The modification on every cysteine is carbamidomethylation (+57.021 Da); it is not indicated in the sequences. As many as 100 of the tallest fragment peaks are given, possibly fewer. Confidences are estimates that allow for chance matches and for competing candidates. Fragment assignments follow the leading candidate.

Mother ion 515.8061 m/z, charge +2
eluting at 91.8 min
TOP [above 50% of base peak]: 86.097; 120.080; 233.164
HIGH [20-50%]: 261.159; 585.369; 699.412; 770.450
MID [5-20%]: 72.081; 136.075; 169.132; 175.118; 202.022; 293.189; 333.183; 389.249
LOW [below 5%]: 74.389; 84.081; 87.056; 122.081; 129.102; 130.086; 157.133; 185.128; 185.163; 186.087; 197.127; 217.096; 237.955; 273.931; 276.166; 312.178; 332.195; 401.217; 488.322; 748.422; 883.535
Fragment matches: 175.118 [y1 +R], 276.166 [y2 +T], 389.249 [y3 +I], 488.322 [y4 +V], 585.369 [y5 +P], 293.189 [y5^2], 699.412 [y6 +N], 770.450 [y7 +A], 883.535 [y8 +L], 261.159 [b2 +FL], 332.195 [b3 +A], 233.164 [a2], 157.133 [int. LA-28], 169.132 [int. PV-28], 185.128 [int. LA], 186.087 [int. AN], 197.127 [int. PV], 72.081 [Imm-V], 86.097 [Imm-L/I], 87.056 [Imm-N], 120.080 [Imm-F]
Possible peptides:
#1 FLANPVITR | 0.99
Mods: none; Chemical formula: C48H79N13O12; Monoisotopic mass: 1029.5971 Da; Precursor mass error: +0.5 ppm; Matched intensity: 89%; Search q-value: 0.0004; Neutral mass: 1029.598 Da

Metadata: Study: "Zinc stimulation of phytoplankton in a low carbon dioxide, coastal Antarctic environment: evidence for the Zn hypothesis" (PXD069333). Experimental condition: organism: marine phytoplankton community (marine metagenome); material: seawater particulate biomass on GFF filter; setting: coastal Antarctic surface ocean, shipboard incubation; treatment: iron. Enzyme: trypsin. Measurements were performed with Orbitrap Fusion as the instrument.